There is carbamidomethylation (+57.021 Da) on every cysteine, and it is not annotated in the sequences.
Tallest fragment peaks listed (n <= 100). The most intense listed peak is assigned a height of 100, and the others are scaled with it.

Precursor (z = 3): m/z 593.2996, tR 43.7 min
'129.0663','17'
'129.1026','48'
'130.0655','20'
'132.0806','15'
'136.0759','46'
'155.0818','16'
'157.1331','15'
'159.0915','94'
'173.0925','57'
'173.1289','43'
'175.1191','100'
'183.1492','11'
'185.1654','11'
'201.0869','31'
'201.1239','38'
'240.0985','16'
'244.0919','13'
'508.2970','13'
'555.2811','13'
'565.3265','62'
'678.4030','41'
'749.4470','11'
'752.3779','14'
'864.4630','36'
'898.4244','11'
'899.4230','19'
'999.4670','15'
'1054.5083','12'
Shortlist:
* QQSEEALQDALGPVHR (0.90)
Modified residues: none
Share of listed intensity explained: 35%
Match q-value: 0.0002
Order taken from the database: Q1-Q8, P13-H15
Fragment annotation:
y1 +R	175.1191
y4 +PVH	508.2970
y5 +G	565.3265
y6 +L	678.4030
y7 +A	749.4470
y8 +D	864.4630
y14-H2O++	752.3779
b2-NH3	240.0985

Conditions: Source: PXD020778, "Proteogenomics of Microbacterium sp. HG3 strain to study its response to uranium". The sample is from Microbacterium sp. The sample: strain: HG3. The proteins underwent trypsin digestion. Instrument | Q Exactive HF.